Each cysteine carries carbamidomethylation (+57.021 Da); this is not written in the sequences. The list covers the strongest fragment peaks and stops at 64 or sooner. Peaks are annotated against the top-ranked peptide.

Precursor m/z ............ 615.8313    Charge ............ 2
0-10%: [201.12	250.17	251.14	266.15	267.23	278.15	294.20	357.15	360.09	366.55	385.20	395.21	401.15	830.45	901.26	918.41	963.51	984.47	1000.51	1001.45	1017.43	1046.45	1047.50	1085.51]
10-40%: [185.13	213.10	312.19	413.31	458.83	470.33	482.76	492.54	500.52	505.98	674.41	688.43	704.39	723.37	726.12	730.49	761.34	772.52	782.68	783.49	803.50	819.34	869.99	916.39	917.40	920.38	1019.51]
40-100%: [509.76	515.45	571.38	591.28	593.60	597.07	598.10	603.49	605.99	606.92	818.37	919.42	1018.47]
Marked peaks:
385.20 → y3
674.41 → y6
761.34 → y7
818.37 → y8
919.42 → y9
1018.47 → y10
509.76 → y10++
213.10 → b2
312.19 → b3
413.31 → b4
470.33 → b5
1046.45 → b11
266.15 → y2-H2O
267.23 → y2-NH3
1000.51 → y10-H2O
294.20 → b3-H2O
395.21 → b4-H2O
185.13 → y1 or a2
606.92 → prec-H2O++
819.34 → y8 iso1
920.38 → y9 iso1
1019.51 → y10 iso1
Likeliest peptide: VIVTGSSDSTVR[Label:13C(6)15N(4)], probability 99%
Calculated mass: 1229.6491 Da; Intensity explained: 37%; Backbone bonds with an ion: 7 of 11; Protein match: F-box/WD repeat-containing protein 11 (FBXW11, Q9UKB1); Location: 292-303; Species: Homo sapiens

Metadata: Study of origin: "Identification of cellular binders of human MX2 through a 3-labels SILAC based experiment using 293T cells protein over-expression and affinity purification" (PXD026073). The sample is from Homo sapiens. Conditions of this sample: strain: 293T; material: cell lysate; extract: streptavidin affinity purification. Proteolysis: trypsin. Data were collected on LTQ Orbitrap Velos. Expect fragment mass errors of up to 0.5 m/z.